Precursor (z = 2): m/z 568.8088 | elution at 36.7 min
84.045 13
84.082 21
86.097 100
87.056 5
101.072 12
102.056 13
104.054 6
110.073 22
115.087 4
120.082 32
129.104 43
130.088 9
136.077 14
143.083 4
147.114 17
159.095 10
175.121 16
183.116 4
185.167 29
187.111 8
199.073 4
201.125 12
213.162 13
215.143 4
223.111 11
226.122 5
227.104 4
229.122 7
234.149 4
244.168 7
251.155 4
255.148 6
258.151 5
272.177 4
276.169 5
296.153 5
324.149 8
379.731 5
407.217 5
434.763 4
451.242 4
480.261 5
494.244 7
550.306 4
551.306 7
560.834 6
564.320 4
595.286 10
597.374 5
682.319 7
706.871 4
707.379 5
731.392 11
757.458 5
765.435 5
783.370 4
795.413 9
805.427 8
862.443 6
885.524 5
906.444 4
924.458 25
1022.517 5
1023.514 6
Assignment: IVESLDASFR - 0.99
Modified residues: none | Elemental formula: C50H81N13O17 | Mass error: +13.8 ppm | Intensity explained: 41% | Backbone bonds with an ion: 6 of 9 | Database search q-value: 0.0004 | Taxon: Homo sapiens | Measured neutral mass: 1135.603 Da | Termini: one end was not made by the enzyme
Interpreted peaks:
86.097: imm(L/I)
120.082: imm(F)
185.167: a2
924.458: y8
175.121: y1
84.045: imm(E-H2O)
102.056: imm(E)
213.162: b2
595.286: y5
795.413: y7
1023.514: y9
480.261: y4
906.444: y8-H2O

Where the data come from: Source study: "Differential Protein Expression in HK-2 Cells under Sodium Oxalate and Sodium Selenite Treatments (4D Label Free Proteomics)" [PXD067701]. The sample comes from Homo sapiens. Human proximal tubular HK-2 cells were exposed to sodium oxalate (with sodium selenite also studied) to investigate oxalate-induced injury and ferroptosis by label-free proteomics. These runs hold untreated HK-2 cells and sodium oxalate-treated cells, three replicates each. Experimental condition: strain: HK-2; material: cells. Proteins were subjected to digestion with trypsin. MS/MS on Q Exactive, fragmentation by HCD.